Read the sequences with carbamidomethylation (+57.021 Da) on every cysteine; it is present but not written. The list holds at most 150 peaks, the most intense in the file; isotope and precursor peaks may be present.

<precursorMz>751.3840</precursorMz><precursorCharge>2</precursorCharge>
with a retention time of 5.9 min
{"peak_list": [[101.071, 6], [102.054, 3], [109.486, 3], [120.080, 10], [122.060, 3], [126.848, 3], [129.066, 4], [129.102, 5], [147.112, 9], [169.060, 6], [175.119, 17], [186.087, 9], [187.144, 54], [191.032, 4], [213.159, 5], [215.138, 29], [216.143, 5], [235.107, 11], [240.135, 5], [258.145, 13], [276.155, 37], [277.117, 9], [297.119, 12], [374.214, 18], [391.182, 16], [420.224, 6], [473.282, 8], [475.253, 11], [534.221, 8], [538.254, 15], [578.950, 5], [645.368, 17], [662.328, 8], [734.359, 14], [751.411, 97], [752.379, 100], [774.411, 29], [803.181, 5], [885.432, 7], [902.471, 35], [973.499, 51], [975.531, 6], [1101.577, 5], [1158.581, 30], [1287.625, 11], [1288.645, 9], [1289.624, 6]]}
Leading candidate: TLEGQAQETAVAQR, 0.99
Elemental formula: C61H104N20O24 | Monoisotopic mass: 1500.7532 Da | Precursor mass error: +0.1 ppm | Explained intensity: 43% | Measured neutral mass: 1500.753 Da | Residues the ladder does not order: T1-L2, T9-A10, A12-Q13
Assigned peaks: 175.119 [y1+], 374.214 [y3+], 473.282 [y4+], 645.368 [y6+], 774.411 [y7+], 902.471 [y8+], 973.499 [y9+], 1101.577 [y10+], 1158.581 [y11+], 1287.625 [y12+], 215.138 [b2+], 885.432 [y8-NH3+], 187.144 [a2+], 186.087 [int(GQ)], 101.071 [Q immonium], 102.054 [E immonium], 216.143 [b2+ 13C]

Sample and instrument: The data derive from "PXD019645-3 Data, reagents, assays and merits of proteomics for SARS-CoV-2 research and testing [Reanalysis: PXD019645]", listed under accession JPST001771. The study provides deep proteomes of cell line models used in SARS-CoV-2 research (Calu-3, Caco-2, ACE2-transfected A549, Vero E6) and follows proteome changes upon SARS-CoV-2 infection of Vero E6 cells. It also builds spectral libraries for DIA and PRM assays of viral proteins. Conditions of this sample: material: cells. Enzyme: trypsin. Acquisition was done on Orbitrap Fusion Lumos.